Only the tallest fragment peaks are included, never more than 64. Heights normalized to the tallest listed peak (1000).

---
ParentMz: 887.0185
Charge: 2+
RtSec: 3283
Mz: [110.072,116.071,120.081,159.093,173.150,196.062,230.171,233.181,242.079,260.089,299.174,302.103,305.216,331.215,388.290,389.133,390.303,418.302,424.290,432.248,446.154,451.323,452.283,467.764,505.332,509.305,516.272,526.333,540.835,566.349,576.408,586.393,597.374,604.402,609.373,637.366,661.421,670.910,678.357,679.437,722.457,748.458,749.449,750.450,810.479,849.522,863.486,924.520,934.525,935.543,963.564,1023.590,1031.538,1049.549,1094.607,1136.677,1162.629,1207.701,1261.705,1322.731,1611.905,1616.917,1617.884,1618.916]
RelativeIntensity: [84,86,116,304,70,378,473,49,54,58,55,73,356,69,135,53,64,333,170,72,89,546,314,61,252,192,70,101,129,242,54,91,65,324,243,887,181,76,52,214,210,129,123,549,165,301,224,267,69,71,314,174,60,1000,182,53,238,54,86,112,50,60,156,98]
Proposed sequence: [+304.2071]-FGQIVNMLDK[+304.2071]
Probability: 0.99
Mods: a TMTpro tag on the N-terminus and a TMTpro tag on K10
Elemental formula: C68[13C]14H135N15[15N]4O21S
Share of listed intensity explained: 49%
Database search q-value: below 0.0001
Fragment assignments: 120.081 F immonium, 299.174 int GQI, 305.216 tag ion, 424.290 a1, 451.323 y1, 452.283 b1, 509.305 b2, 566.349 y2, 609.373 a3, 637.366 b3, 661.421 y3-H2O, 679.437 y3, 722.457 a4, 750.450 b4, 810.479 y4, 849.522 b5, 924.520 y5, 963.564 b6, 1023.590 y6, 1094.607 b7, 1136.677 y7, 1207.701 b8, 1322.731 b9

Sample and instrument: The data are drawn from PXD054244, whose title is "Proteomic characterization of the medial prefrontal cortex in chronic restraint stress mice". The sample originates from Mus musculus. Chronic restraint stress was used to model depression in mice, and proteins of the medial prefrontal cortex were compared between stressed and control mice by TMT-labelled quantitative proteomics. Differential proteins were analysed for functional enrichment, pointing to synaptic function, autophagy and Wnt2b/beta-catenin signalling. Conditions of this sample: material: medial prefrontal cortex. The protease used was trypsin. Source instrument: Orbitrap Fusion Lumos.